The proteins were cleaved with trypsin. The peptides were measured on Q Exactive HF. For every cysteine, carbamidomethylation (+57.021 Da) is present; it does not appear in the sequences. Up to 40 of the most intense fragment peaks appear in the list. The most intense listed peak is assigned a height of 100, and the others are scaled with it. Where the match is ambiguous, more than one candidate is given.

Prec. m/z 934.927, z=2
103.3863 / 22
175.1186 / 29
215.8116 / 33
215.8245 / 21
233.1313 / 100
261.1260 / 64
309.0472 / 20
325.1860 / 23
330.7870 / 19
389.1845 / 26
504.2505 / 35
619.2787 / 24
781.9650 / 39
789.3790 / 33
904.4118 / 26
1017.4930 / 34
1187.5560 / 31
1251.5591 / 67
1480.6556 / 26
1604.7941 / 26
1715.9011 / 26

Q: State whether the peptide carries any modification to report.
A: Yes. Mods: oxidation on M1 and oxidation on M7.

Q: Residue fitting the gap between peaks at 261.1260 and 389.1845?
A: The gap equals 128.0585 and corresponds to glutamine (Q), which has a residue mass of 128.0586.

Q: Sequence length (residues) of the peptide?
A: Residue count: 17.

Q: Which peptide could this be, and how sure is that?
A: M[+15.9949]IQTQSM[+15.9949]LDVADNSGAR
Confidence in the match: 0.99

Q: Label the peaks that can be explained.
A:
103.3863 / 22 n/a
175.1186 / 29 y1+
215.8116 / 33 n/a
215.8245 / 21 n/a
233.1313 / 100 a2+
261.1260 / 64 b2+
309.0472 / 20 n/a
325.1860 / 23 b3-CH4SO+
330.7870 / 19 n/a
389.1845 / 26 b3+
504.2505 / 35 y5+
619.2787 / 24 y6+
781.9650 / 39 n/a
789.3790 / 33 y8+
904.4118 / 26 y9+
1017.4930 / 34 y10+
1187.5560 / 31 y12-CH4SO+
1251.5591 / 67 y12+
1480.6556 / 26 y14+
1604.7941 / 26 n/a
1715.9011 / 26 n/a

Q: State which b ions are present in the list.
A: b2 and b3.

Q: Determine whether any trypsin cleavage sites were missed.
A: None.